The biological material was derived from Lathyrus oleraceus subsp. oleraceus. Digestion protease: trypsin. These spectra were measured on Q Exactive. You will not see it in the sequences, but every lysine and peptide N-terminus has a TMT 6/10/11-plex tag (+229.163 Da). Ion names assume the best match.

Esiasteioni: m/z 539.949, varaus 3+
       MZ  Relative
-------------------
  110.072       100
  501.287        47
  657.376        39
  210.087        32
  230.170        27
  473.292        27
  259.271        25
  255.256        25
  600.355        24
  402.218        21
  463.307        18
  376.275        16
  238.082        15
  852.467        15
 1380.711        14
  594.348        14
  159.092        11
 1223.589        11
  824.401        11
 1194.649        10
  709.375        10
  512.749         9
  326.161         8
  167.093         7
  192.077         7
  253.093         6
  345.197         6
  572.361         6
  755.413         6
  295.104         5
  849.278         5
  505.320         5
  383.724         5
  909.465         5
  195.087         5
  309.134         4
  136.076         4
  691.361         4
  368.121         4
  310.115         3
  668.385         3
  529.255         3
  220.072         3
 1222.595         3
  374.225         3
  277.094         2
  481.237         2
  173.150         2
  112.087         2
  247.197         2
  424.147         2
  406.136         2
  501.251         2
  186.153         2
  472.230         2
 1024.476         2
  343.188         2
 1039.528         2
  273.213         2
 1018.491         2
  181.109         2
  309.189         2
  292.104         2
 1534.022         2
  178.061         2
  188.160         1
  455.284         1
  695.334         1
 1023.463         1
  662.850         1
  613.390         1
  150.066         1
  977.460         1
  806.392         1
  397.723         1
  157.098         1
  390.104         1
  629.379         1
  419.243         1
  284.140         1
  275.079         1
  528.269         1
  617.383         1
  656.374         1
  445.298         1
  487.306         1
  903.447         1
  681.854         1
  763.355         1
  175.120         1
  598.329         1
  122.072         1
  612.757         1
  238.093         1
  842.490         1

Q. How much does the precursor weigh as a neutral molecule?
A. Neutral mass = 3 × (m/z − 1.00728) = 1616.825 Da.

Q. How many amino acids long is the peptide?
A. A total of 11 residues.

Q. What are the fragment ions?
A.
y1	376.275
y2	463.307
y3	594.348
y4	709.375
y5	824.401
y6++	481.237
y7	1018.491
b1	345.197
b2	402.218
b3	501.287
b4	600.355
b5	657.376
b6++	397.723
b7	909.465
b8++	512.749
y2-H2O	445.298
y4-H2O	691.361
y5-H2O	806.392
y6-H2O++	472.230
a2	374.225
a3	473.292
a4	572.361
a5	629.379
internal-GV	157.098
internal-GH-CO	167.093
internal-GH	195.087
internal-HD	253.093
internal-GHD	310.115
internal-HDD	368.121
immonium H	110.072
intact tag	230.170

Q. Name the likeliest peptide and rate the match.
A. DGVVGHDDMSK
Reliability: 0.99

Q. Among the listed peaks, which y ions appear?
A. y1, y2, y3, y4, y5, y6 and y7.

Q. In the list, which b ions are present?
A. b1, b2, b3, b4, b5, b6, b7 and b8.

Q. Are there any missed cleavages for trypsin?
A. None present.